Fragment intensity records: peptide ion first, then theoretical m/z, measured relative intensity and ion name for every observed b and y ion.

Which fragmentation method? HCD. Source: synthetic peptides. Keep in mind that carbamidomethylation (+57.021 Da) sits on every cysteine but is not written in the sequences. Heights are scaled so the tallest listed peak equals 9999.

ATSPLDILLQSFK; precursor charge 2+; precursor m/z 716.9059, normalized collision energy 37
[147.113 2395] (y_1)
[173.092 1515] (b_2)
[294.181 2301] (y_2)
[357.177 392] (b_4)
[381.213 5834] (y_3)
[470.261 320] (b_5)
[509.272 4709] (y_4)
[585.288 139] (b_6)
[587.348 1396] (y_10 2+)
[622.356 7655] (y_5)
[630.864 144] (y_11 2+)
[681.387 100] (y_12 2+)
[735.440 7309] (y_6)
[848.524 4152] (y_7)
[963.551 9999] (y_8)
[1076.635 4609] (y_9)
[1173.688 2824] (y_10)
[1260.720 946] (y_11)

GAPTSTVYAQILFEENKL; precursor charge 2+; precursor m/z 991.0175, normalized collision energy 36
[129.066 2167] (b_2)
[226.119 9999] (b_3)
[260.197 5541] (y_2)
[327.166 3213] (b_4)
[374.240 6347] (y_3)
[503.282 3762] (y_4)
[614.314 4650] (b_7)
[632.325 5854] (y_5)
[779.393 6865] (y_6)
[848.415 1299] (b_9)
[892.477 4126] (y_7)
[925.470 1734] (b_17 2+)
[1005.562 2378] (y_8)
[1133.620 1379] (y_9)
[1204.657 2499] (y_10)
[1367.721 2636] (y_11)

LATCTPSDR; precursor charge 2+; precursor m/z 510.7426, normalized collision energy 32
[175.119 1915] (y_1)
[185.128 5209] (b_2)
[237.619 236] (y_4 2+)
[286.176 1393] (b_3)
[288.143 168] (y_5 2+)
[290.146 136] (y_2)
[368.158 1241] (y_6 2+)
[377.178 441] (y_3)
[418.682 2451] (y_7 2+)
[446.207 156] (b_4)
[454.201 289] (y_8 2+)
[474.231 9999] (y_4)
[547.254 66] (b_5)
[575.278 7924] (y_5)
[644.307 34] (b_6)
[735.309 5239] (y_6)
[836.357 7851] (y_7)
[907.394 2717] (y_8)

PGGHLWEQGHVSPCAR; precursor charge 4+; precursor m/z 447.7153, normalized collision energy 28
[155.081 612] (b_2)
[175.085 526] (b_4 2+)
[175.119 1072] (y_1)
[231.627 409] (b_5 2+)
[246.156 386] (y_2)
[252.123 2499] (y_4 2+)
[276.138 2539] (y_7 3+)
[295.145 1333] (y_8 3+)
[324.666 1485] (b_6 2+)
[349.162 4521] (b_4)
[367.174 4687] (b_10 3+)
[389.188 768] (b_7 2+)
[400.197 1479] (b_11 3+)
[406.187 966] (y_3)
[413.703 862] (y_7 2+)
[429.207 3300] (b_12 3+)
[453.217 558] (b_8 2+)
[462.246 2668] (b_5)
[481.728 659] (b_9 2+)
[503.239 9999] (y_4)
[506.243 1110] (y_9 2+)
[526.253 1146] (y_13 3+)
[550.257 4130] (b_10 2+)
[564.267 4790] (y_15 3+)
[570.764 2810] (y_10 2+)
[590.271 8876] (y_5)
[663.804 3401] (y_11 2+)
[689.340 2942] (y_6)
[720.346 1634] (y_12 2+)
[883.420 1177] (y_8)

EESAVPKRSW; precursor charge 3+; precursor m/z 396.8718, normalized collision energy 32
[205.097 105] (y_1)
[259.092 67] (b_2)
[288.666 61] (y_4 2+)
[292.129 80] (y_2)
[337.193 6469] (y_5 2+)
[386.727 973] (y_6 2+)
[417.162 38] (b_4)
[422.245 235] (y_7 2+)
[448.230 575] (y_3)
[449.243 150] (b_8 2+)
[465.761 1010] (y_8 2+)
[530.283 140] (y_9 2+)
[576.325 1654] (y_4)
[673.378 9999] (y_5)
[772.446 453] (y_6)
[843.484 131] (y_7)

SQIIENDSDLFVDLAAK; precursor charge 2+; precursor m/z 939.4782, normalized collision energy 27
[147.113 765] (y_1)
[216.098 9999] (b_2)
[218.150 935] (y_2)
[289.187 1000] (y_3)
[329.182 8539] (b_3)
[402.271 1119] (y_4)
[442.266 1373] (b_4)
[517.298 1952] (y_5)
[571.309 415] (b_5)
[616.366 1133] (y_6)
[763.435 1514] (y_7)
[800.378 257] (b_7)
[831.933 553] (y_15 2+)
[876.519 860] (y_8)
[991.546 846] (y_9)
[1078.578 1688] (y_10)
[1193.605 1431] (y_11)
[1307.648 3244] (y_12)
[1436.690 5356] (y_13)
[1549.774 2593] (y_14)
[1662.859 774] (y_15)

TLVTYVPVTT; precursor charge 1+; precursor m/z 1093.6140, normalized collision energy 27
[215.139 975] (b_2)
[221.113 1204] (y_2)
[314.207 1390] (b_3)
[320.182 112] (y_3)
[415.255 1449] (b_4)
[417.234 9999] (y_4)
[516.303 2053] (y_5)
[578.318 5688] (b_5)
[677.387 4016] (b_6)
[679.366 139] (y_6)
[774.440 364] (b_7)
[780.414 69] (y_7)
[873.508 252] (b_8)
[974.556 138] (b_9)

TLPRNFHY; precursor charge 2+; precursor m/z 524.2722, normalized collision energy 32
[182.081 781] (y_1)
[215.139 1388] (b_2)
[319.140 1233] (y_2)
[417.206 4526] (y_6 2+)
[433.735 1496] (b_7 2+)
[466.208 145] (y_3)
[468.293 144] (b_4)
[473.748 674] (y_7 2+)
[580.251 143] (y_4)
[582.336 561] (b_5)
[729.404 3750] (b_6)
[736.353 235] (y_5)
[833.405 9999] (y_6)
[866.463 1076] (b_7)
[946.489 152] (y_7)

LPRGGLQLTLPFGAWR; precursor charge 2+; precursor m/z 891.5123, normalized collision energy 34
[175.119 9999] (y_1)
[211.144 2732] (b_2)
[367.245 2013] (b_3)
[733.378 7353] (y_6)
[786.444 4365] (y_14 2+)
[834.970 2878] (y_15 2+)
[846.462 2027] (y_7)
[936.562 2031] (b_9)
[947.510 4956] (y_8)
[1049.647 6035] (b_10)
[1060.594 4387] (y_9)
[1188.652 2481] (y_10)
[1358.758 1470] (y_12)
[1415.779 6171] (y_13)
[1421.826 2181] (b_14)
[1607.906 2119] (b_15)

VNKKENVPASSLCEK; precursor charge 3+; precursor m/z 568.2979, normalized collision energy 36
[147.113 725] (y_1)
[214.119 1041] (b_2)
[276.155 792] (y_2)
[342.214 303] (b_3)
[357.201 406] (b_6 2+)
[406.735 267] (b_7 2+)
[436.186 4143] (y_3)
[446.216 3964] (y_8 2+)
[455.261 224] (b_8 2+)
[470.309 248] (b_4)
[549.270 1705] (y_4)
[599.351 2409] (b_5)
[617.293 109] (y_11 2+)
[636.302 1990] (y_5)
[681.340 151] (y_12 2+)
[713.394 3755] (b_6)
[723.334 7192] (y_6)
[794.371 6103] (y_7)
[802.409 211] (y_14 2+)
[812.462 1589] (b_7)
[891.424 9999] (y_8)
[990.492 152] (y_9)
[1104.535 142] (y_10)
[1233.578 218] (y_11)

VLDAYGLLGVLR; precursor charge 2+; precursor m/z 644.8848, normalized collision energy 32
[175.119 953] (y_1)
[213.160 3647] (b_2)
[288.203 737] (y_2)
[328.187 4907] (b_3)
[387.271 383] (y_3)
[399.224 1230] (b_4)
[444.293 3508] (y_4)
[445.777 126] (y_8 2+)
[557.377 3032] (y_5)
[562.287 177] (b_5)
[619.309 255] (b_6)
[670.461 1439] (y_6)
[727.482 9999] (y_7)
[732.393 146] (b_7)
[890.546 5961] (y_8)
[902.498 28] (b_9)
[961.583 3610] (y_9)
[1076.610 9813] (y_10)
[1189.694 754] (y_11)

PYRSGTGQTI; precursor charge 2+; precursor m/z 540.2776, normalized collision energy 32
[132.102 2258] (y_1)
[233.150 6064] (y_2)
[261.123 314] (b_2)
[360.177 213] (b_7 2+)
[417.224 1039] (b_3)
[418.230 198] (y_4)
[424.206 3303] (b_8 2+)
[474.730 1267] (b_9 2+)
[504.257 264] (b_4)
[561.278 548] (b_5)
[662.326 1534] (b_6)
[663.331 281] (y_7)
[719.347 3235] (b_7)
[847.406 9999] (b_8)
[948.453 1456] (b_9)
[982.495 1155] (y_9)

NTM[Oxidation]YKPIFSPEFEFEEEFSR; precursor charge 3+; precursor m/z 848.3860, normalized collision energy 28
[175.119 873] (y_1)
[216.098 1509] (b_2)
[262.151 1500] (y_2)
[363.133 1799] (b_3)
[409.219 2108] (y_3)
[472.211 579] (y_7 2+)
[506.252 309] (b_8 2+)
[526.197 1050] (b_4)
[538.262 2402] (y_4)
[549.768 735] (b_9 2+)
[598.294 601] (b_10 2+)
[610.267 543] (y_9 2+)
[654.292 1332] (b_5)
[662.816 1373] (b_11 2+)
[667.305 4519] (y_5)
[723.315 8124] (y_11 2+)
[766.831 1254] (y_12 2+)
[796.347 6220] (y_6)
[800.871 458] (b_13 2+)
[864.428 1455] (b_7)
[943.416 9999] (y_7)
[945.433 1249] (y_15 2+)
[1009.481 370] (y_16 2+)
[1011.497 2082] (b_8)
[1072.458 4853] (y_8)
[1098.529 4052] (b_9)
[1164.530 531] (y_18 2+)
[1219.527 4711] (y_9)
[1324.624 1268] (b_11)
[1348.569 1483] (y_10)
[1445.622 2634] (y_11)
[1532.654 436] (y_12)